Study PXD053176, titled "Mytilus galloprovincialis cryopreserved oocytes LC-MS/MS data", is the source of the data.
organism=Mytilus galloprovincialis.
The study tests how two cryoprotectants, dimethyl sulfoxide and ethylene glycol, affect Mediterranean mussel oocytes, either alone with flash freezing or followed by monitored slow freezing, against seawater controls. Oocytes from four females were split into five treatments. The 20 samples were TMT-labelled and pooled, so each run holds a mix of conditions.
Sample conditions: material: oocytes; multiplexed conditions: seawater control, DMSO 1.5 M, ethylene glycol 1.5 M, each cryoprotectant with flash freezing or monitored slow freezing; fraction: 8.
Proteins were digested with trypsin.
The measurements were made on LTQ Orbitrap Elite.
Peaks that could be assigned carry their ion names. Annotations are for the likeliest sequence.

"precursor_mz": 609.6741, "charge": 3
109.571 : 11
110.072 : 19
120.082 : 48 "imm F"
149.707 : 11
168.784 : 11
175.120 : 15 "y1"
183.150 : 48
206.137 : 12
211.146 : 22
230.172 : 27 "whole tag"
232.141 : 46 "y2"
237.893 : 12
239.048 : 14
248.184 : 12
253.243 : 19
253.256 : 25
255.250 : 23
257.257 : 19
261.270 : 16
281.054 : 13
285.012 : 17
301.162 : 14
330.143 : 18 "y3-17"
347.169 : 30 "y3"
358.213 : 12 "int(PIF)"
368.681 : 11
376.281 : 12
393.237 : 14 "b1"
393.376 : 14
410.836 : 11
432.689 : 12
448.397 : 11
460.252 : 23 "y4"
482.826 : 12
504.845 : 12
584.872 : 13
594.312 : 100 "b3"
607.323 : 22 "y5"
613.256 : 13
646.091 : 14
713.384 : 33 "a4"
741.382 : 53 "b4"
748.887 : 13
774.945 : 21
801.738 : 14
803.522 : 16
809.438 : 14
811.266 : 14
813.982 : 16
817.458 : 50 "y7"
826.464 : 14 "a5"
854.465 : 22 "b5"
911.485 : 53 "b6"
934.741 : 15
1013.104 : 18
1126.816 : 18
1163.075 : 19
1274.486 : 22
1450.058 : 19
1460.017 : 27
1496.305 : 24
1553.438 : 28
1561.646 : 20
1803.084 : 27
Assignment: [TMT6plex]-YSNFLGVPIFLN[Deamidated]GR (99%)
Molecular formula: C84[13C]4H132N19[15N]O22
Theoretical neutral mass: 1825.9930 Da
Share of listed intensity explained: 42%
Order taken from the database: S2-N3, P8-I9